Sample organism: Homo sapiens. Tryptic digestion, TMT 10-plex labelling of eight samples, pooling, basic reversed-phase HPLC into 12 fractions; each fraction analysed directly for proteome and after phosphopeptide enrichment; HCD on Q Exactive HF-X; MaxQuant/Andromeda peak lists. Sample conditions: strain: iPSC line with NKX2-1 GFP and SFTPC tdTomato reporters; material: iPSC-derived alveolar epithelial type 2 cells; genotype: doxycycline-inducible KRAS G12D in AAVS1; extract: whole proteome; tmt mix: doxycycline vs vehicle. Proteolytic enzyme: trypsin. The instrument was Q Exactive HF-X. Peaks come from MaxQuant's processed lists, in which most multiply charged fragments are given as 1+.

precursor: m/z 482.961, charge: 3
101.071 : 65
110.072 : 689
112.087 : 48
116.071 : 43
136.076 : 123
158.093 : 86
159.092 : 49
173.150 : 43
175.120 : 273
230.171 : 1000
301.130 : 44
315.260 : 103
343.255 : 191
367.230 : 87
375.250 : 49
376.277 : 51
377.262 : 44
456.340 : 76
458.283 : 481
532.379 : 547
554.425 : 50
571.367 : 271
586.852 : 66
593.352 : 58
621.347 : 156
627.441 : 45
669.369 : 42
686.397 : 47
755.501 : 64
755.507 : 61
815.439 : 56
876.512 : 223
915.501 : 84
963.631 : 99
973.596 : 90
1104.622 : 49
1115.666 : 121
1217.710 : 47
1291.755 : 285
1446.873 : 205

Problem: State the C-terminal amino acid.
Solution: R, that is, arginine.

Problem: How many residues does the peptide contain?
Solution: A total of 8 residues.

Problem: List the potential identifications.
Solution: (tmt)-LLDTQDK(tmt)R (confidence 0.99)

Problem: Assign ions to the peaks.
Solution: 101.071 Q immonium | 112.087 R-NH3 immonium | 158.093 y1-NH3 | 175.120 y1 | 230.171 cleaved tag | 315.260 a1 | 343.255 b1 | 456.340 b2 | 532.379 y2 | 571.367 b3 | 876.512 y5 | 915.501 b6 | 1104.622 y7 | 1446.873 p

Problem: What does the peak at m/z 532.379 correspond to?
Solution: That peak, m/z 532.379, is y2: the last 2 residues (KR), charge 1+.